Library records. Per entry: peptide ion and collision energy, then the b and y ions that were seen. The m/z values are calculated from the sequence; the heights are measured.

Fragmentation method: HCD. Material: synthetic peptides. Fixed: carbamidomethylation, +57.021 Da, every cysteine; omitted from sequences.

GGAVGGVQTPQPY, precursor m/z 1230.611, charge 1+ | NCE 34
picco 182.08: 70 y1
picco 186.09: 60 b3
picco 279.13: 999 y2
picco 285.16: 130 b4
picco 342.18: 110 b5
picco 399.20: 190 b6
picco 407.19: 30 y3
picco 498.27: 100 b7
picco 504.25: 130 y4
picco 605.29: 60 y5
picco 626.33: 30 b8
picco 727.37: 40 b9

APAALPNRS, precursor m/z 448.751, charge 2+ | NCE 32
picco 169.10: 470 b2
picco 240.13: 460 b3
picco 293.67: 90 y5(2+)
picco 311.17: 90 b4
picco 329.19: 30 y6(2+)
picco 413.23: 360 y8(2+)
picco 473.25: 40 y4
picco 586.33: 999 y5
picco 657.37: 559 y6
picco 728.40: 939 y7
picco 825.46: 90 y8

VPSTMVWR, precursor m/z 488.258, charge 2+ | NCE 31
picco 175.12: 90 y1
picco 197.13: 120 b2
picco 361.20: 60 y2
picco 438.72: 999 y7(2+)
picco 460.27: 300 y3
picco 516.25: 30 b5
picco 591.31: 180 y4
picco 692.35: 360 y5
picco 779.39: 829 y6
picco 876.44: 310 y7

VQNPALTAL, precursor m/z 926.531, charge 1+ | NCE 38
picco 132.10: 25 y1
picco 203.14: 89 y2
picco 228.13: 999 b2
picco 304.19: 38 y3
picco 342.18: 582 b3
picco 417.27: 25 y4
picco 439.23: 114 b4
picco 510.27: 101 b5
picco 585.36: 101 y6
picco 623.35: 25 b6